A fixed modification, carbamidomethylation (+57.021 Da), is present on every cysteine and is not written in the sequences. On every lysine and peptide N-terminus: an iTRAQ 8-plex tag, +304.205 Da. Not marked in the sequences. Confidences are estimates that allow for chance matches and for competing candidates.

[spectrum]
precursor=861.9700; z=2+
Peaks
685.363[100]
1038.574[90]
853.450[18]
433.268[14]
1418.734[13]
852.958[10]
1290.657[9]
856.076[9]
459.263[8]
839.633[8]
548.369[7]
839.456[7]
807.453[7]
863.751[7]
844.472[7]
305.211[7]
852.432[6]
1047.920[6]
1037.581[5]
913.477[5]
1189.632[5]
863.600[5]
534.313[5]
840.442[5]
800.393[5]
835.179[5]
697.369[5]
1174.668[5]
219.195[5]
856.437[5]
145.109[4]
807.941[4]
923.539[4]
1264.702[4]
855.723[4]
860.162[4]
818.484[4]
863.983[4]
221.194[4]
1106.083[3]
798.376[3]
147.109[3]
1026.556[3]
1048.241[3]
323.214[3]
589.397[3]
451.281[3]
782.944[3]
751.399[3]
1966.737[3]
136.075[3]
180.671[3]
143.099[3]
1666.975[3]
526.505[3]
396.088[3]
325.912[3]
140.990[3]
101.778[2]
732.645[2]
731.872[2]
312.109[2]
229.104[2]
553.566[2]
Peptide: QTYIIDPEGNLR [0.99]
Elemental formula: C69[13C]7H123N20[15N]O24; Error: -0.0 ppm; Intensity explained: 61%; Bond coverage: 7 of 11; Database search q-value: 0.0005; Protein: thioredoxin-dependent peroxiredoxin (PTTT1_LOCUS13600, A0A8J9SIE3); Location: 173-184; Species: Phaeodactylum tricornutum; Precursor neutral mass: 1721.925 Da
Labelled peaks: y4 (459.263), y6 (685.363), y7 (800.393), y8 (913.477), y9 (1026.556), y10 (1189.632), y11 (1290.657), b1 (433.268), b2 (534.313), b3 (697.369), b5 (923.539), b6 (1038.574), b10-NH3 (1418.734), parent-H2O 2+ (852.958), parent-NH3 2+ (853.450), Imm-Y (136.075), tag ion (305.211)

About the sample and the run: The biological material was derived from Phaeodactylum tricornutum. Recorded for this sample: material: cells. The digestion used trypsin. Instrument of acquisition: LTQ Orbitrap Velos.